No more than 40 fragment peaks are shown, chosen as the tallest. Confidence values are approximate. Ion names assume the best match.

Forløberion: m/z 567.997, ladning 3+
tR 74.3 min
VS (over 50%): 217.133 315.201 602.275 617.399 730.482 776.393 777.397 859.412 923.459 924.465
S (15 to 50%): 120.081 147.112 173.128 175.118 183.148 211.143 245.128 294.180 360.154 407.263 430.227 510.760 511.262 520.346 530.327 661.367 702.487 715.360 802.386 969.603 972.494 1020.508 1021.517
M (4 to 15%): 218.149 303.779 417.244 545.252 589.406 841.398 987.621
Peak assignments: 147.11 (y1 +K), 218.15 (y2 +A), 315.20 (y3 +P), 430.23 (y4 +D), 545.25 (y5 +D), 602.28 (y6 +G), 715.36 (y7 +L), 802.39 (y8 +S), 859.41 (y9 +G), 972.49 (y10 +L), 211.14 (b2 +LP), 617.40 (b6), 730.48 (b7 +I), 987.62 (b10 +LGS), 841.40 (y9-18), 969.60 (b10-18), 183.15 (a2), 589.41 (a6), 702.49 (a7), 294.18 (int PPV), 407.26 (int LPPV), 520.35 (int PPVIL)
Putative IDs:
1. LPLPPVILGSLGDDPAK (near certain, 99%)
Calculated monoisotopic mass: 1700.9713 Da; Share of listed intensity explained: 55%; Bond coverage: 12 of 16; Protein match: Cytosolic non-specific dipeptidase-like isoform X1 (LOC116307316, A0A6P8J1E9); Position in protein: 77-93; Measured neutral mass: 1700.969 Da; Residues the ladder does not order: L1-P2, L3-V6

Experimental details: In terms of species, the sample is from Actinia fragacea. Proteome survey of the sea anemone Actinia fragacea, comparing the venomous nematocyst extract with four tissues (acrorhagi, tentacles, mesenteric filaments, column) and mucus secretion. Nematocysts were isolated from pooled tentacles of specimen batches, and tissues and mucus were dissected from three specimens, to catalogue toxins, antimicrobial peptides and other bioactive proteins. Sample details: extract: SDT buffer protein extract, trypsin digest. enzyme=trypsin. Acquisition: HCD on Q Exactive HF.